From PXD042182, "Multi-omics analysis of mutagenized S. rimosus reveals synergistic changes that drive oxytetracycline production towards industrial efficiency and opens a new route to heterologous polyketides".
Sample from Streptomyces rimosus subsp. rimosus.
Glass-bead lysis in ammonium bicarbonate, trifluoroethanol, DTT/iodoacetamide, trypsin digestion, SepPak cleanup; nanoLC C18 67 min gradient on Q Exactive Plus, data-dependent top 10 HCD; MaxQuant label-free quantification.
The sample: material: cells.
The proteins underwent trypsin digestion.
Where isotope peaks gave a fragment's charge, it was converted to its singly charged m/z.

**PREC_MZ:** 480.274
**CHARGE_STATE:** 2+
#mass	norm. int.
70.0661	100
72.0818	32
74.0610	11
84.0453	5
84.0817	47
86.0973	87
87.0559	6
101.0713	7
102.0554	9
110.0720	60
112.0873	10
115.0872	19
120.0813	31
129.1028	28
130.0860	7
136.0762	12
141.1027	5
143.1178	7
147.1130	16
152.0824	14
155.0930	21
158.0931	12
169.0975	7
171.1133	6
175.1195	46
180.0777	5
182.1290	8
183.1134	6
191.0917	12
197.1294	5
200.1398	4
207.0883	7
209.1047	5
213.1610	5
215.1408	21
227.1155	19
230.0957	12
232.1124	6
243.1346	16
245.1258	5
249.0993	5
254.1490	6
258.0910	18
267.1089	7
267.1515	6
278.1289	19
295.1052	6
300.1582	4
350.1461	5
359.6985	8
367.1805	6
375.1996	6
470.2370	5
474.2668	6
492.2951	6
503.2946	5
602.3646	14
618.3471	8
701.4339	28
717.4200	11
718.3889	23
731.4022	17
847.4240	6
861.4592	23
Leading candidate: LEVAEATVK (confidence 90%)
PTMs: none
Chemical formula: C42H74N10O15
Theoretical neutral mass: 958.5335 Da
Matched intensity: 30%
Backbone bonds with an ion: 3 of 8
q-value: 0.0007
Organism: Streptomyces rimosus
Neutral mass: 958.533 Da
Annotated peaks: 72.0818 (immonium V) | 74.0610 (immonium T) | 84.0453 (immonium E-H2O) | 84.0817 (immonium K-NH3) | 86.0973 (immonium L/I) | 102.0554 (immonium E) | 129.1028 (y1-H2O) | 130.0860 (y1-NH3) | 147.1130 (y1) | 215.1408 (a2) | 243.1346 (b2) | 618.3471 (y6) | 717.4200 (y7)